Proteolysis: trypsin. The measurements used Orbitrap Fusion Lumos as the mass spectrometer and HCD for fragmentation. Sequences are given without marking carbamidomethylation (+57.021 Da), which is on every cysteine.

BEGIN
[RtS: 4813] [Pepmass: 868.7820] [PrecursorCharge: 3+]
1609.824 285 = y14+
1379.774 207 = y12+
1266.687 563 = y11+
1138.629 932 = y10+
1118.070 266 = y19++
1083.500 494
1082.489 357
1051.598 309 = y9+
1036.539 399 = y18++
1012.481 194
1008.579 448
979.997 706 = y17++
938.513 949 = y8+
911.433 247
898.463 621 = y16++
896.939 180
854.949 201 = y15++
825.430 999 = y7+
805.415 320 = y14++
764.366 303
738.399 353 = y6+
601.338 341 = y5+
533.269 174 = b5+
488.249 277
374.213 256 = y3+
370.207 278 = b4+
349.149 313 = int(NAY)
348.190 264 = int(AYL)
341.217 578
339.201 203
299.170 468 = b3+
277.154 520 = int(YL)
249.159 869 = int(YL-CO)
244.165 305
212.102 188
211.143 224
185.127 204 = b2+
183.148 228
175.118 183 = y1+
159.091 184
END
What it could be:
- LANAYLYSVDDLQSIISHNLAQR (99%)
Chemical formula: C115H182N32O37 | Backbone bonds with an ion: 18 of 22 | Order not fixed by the main ion series: L1-A2, N19-L20, A21-Q22